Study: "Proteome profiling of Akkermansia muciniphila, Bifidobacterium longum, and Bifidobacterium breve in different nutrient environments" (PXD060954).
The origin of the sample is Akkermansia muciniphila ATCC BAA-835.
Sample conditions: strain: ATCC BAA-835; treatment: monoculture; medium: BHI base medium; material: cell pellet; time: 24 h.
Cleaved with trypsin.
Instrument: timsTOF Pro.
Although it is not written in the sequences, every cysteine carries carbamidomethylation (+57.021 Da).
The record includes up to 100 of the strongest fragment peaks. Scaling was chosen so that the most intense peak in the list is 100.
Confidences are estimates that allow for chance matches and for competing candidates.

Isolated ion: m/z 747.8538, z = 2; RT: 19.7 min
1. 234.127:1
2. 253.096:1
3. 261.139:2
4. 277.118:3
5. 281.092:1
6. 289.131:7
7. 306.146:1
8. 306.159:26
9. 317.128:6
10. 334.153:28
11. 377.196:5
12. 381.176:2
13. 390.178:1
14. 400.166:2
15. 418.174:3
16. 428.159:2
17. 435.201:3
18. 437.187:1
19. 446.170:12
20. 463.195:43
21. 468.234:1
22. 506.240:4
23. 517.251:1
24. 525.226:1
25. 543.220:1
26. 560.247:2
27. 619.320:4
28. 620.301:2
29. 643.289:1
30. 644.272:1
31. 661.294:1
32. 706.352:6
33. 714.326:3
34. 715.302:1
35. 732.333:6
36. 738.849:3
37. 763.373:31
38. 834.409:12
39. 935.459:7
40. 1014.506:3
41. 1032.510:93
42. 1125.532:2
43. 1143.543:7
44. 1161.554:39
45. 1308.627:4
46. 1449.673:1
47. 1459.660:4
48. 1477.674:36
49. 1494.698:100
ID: WFEPTAGSLEAMR
Match confidence: 0.99
Could also be: -
PTMs: none
Formula: C67H99N17O20S
Calculated monoisotopic mass: 1493.6973 Da
Precursor error: -2.8 ppm
Matched intensity: 84%
Backbone bonds with an ion: 11 of 12
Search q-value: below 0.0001
From protein: Uncharacterized protein (Amuc_1473, B2UL22)
Organism: Akkermansia muciniphila
Order not fixed by the main ion series: M12-R13
Annotated peaks: 1494.698 (precursor), 1032.510 (y10), 463.195 (b3), 1161.554 (y11), 763.373 (y7), 334.153 (b2), 306.159 (y2), 834.409 (y8), 935.459 (y9), 289.131 (y2-NH3), 1143.543 (y11-H2O), 706.352 (y6), 732.333 (b6), 377.196 (y3), 619.320 (y5), 506.240 (y4), 1308.627 (y12), 435.201 (a3), 277.118 (int FE), 738.849 (precursor-H2O(2+)), 1014.506 (y10-H2O), 714.326 (b6-H2O), 560.247 (b4), 468.234 (y9(2+)), 643.289 (b5-H2O), 661.294 (b5)